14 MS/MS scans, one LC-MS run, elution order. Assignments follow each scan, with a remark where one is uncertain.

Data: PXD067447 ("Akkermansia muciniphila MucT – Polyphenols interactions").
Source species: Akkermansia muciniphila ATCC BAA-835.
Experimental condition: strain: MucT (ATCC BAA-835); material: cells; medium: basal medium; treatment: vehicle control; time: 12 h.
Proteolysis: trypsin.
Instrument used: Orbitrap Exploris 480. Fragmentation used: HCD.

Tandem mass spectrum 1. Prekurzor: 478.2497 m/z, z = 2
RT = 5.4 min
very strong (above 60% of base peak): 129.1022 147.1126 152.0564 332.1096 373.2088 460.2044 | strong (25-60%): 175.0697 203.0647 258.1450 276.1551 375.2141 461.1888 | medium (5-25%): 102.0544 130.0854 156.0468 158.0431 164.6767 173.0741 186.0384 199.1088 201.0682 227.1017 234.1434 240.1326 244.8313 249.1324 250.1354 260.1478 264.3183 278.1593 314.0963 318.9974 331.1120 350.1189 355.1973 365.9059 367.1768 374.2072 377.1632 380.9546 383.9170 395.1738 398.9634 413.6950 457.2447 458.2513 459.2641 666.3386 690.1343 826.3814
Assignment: unassigned

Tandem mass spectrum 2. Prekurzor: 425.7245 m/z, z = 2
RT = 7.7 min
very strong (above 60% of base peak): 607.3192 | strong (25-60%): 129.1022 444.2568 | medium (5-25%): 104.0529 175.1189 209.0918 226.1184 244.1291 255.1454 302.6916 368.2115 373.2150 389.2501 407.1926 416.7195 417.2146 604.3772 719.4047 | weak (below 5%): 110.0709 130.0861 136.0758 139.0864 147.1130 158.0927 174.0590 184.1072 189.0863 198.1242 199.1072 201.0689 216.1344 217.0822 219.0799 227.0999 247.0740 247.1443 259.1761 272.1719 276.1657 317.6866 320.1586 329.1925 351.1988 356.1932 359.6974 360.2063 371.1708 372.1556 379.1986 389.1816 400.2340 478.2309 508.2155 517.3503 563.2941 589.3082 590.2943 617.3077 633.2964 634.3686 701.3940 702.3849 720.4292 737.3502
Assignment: DKYATPR, 98%
Modifications: none
Chemical formula: C37H59N11O12
Precursor mass error: -0.0 ppm
Ions assigned:
175.1189: y1
272.1719: y2
373.2150: y3
444.2568: y4
607.3192: y5
368.2115: y6++
244.1291: b2
407.1926: b3
478.2309: b4
158.0927: y1-NH3
255.1454: y2-NH3
356.1932: y3-NH3
589.3082: y5-H2O
590.2943: y5-NH3
359.6974: y6-NH3++
226.1184: b2-H2O
227.0999: b2-NH3
389.1816: b3-H2O
216.1344: a2
379.1986: a3
416.7195: precursor-H2O++
417.2146: precursor-NH3++
199.1072: int. TP
136.0758: Y immonium

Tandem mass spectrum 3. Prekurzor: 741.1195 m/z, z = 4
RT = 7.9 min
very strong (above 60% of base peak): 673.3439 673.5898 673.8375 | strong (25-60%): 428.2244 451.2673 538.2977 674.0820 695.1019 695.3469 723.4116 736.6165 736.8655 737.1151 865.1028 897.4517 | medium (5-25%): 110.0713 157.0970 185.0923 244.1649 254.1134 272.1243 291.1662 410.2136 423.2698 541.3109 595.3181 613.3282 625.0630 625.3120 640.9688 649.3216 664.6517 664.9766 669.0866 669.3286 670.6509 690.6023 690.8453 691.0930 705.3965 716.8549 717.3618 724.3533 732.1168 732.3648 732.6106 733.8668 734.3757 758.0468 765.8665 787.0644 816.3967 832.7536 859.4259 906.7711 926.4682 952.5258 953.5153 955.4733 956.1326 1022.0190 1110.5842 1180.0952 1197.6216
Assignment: none found

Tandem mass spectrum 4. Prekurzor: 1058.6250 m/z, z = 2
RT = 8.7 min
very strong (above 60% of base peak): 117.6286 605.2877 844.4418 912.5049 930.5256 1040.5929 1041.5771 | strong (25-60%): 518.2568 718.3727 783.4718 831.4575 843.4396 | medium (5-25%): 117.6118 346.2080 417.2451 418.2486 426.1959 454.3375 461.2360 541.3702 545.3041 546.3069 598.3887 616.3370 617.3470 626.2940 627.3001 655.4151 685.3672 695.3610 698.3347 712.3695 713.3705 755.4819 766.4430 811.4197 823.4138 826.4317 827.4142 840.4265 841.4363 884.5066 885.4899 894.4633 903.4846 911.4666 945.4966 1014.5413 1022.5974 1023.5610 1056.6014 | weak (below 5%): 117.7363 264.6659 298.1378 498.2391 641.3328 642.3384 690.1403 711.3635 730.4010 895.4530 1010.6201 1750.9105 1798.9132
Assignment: no peptide assigned

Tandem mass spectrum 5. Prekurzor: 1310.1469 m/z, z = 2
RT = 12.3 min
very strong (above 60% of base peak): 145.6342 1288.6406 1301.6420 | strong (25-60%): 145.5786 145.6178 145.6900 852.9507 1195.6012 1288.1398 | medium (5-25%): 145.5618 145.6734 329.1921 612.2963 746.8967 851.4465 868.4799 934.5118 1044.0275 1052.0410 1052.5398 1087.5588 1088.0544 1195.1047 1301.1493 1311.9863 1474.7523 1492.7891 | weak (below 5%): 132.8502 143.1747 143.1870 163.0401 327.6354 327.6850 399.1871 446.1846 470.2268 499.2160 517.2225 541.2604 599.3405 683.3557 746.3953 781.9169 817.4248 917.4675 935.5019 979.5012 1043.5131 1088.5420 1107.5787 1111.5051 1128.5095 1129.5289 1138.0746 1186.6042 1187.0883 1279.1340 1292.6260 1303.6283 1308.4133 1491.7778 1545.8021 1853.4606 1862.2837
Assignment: unknown

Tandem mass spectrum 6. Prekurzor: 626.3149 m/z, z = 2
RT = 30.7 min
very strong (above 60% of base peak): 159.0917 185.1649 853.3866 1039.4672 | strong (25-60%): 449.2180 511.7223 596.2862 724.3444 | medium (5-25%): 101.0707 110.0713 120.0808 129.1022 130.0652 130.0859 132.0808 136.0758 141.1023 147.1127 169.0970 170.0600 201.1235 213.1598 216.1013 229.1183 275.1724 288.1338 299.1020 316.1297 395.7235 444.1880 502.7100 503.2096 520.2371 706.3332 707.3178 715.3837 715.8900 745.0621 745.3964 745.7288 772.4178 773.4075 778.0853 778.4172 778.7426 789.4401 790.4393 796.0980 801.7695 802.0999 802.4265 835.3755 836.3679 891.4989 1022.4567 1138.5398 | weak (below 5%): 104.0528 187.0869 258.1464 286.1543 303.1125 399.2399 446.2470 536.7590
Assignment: unknown

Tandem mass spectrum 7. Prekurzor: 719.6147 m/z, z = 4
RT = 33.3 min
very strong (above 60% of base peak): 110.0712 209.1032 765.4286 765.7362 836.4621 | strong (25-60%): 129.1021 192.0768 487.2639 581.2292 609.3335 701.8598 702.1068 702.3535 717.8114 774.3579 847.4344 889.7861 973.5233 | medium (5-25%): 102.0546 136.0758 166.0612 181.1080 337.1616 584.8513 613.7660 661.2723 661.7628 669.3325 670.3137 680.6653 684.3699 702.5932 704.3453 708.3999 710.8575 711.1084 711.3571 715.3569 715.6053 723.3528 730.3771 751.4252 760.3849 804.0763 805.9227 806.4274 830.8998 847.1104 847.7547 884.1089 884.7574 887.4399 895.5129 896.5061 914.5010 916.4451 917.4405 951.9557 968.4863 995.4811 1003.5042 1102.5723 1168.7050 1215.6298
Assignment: AHQEDPDRENELLLLEHAGVYTIGR, 99%
Modifications: none
Chemical formula: C124H195N37O42
Precursor mass error: +1.3 ppm
Ions assigned:
609.3335: y5
708.3999: y6
765.4286: y7
836.4621: y8
973.5233: y9
487.2639: y9++
1102.5723: y10
1215.6298: y11
765.7362: y20+++
804.0763: y21+++
847.1104: y22+++
889.7861: y23+++
209.1032: b2
337.1616: b3
581.2292: b5
661.2723: b11++
717.8114: b12++
774.3579: b13++
830.8998: b14++
887.4399: b15++
951.9557: b16++
680.6653: b17+++
704.3453: b18+++
723.3528: b19+++
181.1080: a2
715.3569: precursor-NH3++++
102.0546: E immonium
110.0712: H immonium
136.0758: Y immonium
715.6053: precursor-NH3++++ isotope

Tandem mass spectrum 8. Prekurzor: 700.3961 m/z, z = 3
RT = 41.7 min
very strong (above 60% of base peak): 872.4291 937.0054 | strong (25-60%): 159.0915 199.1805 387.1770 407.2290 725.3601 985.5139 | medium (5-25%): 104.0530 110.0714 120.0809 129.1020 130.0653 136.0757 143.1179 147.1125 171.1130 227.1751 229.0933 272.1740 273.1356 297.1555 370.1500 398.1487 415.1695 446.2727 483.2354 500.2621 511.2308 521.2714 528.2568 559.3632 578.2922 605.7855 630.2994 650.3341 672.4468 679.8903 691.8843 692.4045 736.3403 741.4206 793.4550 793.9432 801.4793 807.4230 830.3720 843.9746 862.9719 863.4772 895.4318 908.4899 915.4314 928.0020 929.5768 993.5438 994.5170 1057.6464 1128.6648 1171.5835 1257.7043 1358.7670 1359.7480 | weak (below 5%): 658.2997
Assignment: LLGETNLTEAQKEILALSR, 60%; or LLGETNLTEAQKEILSLAR, 40%
More than one sequence is compatible with the scan.
Ions assigned (first sequence):
446.2727: y4
559.3632: y5
672.4468: y6
801.4793: y7
929.5768: y8
1057.6464: y9
1128.6648: y10
1257.7043: y11
1358.7670: y12
679.8903: y12++
793.4550: y14++
843.9746: y15++
908.4899: y16++
937.0054: y17++
993.5438: y18++
227.1751: b2
741.4206: b7
862.9719: b16++
928.0020: y17-H2O++
199.1805: a2
863.4772: b16++ isotope
Apparently also in the isolation window: GGNWLFFGNPYK, charge 2, m/z 700.34; its peaks: y1 147.1125, b3 229.0933, y3 407.2290, b4 415.1695, y4 521.2714, b5 528.2568, y5 578.2922, y6 725.3601, y7 872.4291, y8 985.5139

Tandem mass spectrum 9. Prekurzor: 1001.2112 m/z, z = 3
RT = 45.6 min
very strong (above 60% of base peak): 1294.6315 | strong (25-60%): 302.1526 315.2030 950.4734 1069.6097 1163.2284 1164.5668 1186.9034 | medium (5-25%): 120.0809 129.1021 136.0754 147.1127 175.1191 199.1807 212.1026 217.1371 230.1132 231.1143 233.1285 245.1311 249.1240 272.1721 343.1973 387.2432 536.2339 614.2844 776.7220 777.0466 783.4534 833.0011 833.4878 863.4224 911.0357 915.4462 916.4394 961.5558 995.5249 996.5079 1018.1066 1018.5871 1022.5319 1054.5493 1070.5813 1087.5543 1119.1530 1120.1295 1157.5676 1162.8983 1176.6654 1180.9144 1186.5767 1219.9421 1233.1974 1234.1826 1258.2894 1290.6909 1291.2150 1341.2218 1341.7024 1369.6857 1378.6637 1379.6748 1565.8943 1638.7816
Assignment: none found

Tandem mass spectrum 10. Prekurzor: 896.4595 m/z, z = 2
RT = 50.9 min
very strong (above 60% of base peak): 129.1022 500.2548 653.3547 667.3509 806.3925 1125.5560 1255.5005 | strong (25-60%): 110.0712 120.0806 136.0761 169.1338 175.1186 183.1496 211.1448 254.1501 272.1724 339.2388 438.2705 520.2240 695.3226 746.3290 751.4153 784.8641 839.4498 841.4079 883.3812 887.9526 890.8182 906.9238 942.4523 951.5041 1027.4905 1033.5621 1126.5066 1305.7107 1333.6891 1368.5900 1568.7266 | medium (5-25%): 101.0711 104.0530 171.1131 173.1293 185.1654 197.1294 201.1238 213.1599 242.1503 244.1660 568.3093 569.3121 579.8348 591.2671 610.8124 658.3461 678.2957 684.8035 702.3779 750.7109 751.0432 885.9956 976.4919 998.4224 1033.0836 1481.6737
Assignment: no reliable match

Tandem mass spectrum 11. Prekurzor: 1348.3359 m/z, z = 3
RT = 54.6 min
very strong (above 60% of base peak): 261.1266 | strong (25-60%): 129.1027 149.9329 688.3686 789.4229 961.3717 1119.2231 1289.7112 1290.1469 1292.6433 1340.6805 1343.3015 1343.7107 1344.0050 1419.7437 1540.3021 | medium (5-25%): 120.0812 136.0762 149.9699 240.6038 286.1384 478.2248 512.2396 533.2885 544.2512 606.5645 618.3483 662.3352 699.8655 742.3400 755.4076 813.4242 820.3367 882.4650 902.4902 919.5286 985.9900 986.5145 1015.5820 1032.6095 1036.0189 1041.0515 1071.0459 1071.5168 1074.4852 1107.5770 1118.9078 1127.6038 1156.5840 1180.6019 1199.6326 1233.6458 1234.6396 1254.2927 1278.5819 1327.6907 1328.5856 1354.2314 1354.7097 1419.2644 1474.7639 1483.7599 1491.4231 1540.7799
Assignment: unidentified

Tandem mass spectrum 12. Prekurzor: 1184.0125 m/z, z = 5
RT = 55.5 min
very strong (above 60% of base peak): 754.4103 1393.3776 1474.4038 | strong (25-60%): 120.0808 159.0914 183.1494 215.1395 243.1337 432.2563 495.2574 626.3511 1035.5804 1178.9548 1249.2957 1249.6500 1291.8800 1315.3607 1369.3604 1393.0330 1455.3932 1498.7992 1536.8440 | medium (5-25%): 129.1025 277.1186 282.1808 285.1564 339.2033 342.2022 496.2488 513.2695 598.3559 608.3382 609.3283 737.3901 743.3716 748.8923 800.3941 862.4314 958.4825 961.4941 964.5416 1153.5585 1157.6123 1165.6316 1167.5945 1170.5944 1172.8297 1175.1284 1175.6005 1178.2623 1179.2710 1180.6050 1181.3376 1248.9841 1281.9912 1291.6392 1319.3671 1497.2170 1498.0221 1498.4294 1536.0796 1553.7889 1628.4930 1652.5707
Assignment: none found

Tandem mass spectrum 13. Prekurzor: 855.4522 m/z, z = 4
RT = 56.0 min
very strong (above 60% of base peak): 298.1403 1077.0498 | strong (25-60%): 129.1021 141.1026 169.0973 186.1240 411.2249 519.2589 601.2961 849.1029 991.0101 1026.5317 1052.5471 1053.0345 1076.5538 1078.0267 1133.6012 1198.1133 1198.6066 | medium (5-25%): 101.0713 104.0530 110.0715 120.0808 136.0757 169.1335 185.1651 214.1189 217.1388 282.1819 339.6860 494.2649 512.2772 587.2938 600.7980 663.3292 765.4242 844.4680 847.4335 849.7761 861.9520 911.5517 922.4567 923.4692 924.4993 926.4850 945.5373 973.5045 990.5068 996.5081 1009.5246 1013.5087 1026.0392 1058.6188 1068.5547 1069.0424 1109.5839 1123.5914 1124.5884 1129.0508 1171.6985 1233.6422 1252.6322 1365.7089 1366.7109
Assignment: not identified

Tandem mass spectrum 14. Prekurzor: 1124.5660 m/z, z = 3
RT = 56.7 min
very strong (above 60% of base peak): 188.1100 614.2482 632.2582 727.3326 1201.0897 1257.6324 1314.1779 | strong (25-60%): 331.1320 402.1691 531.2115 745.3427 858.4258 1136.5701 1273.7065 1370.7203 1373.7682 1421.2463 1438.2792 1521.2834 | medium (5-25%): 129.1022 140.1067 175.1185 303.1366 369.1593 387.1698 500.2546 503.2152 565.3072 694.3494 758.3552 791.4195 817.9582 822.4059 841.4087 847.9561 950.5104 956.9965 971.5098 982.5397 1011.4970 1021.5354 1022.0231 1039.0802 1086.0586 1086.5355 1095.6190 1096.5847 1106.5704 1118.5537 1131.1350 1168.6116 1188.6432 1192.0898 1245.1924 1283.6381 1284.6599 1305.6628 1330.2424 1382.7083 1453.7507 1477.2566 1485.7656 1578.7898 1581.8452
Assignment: no confident match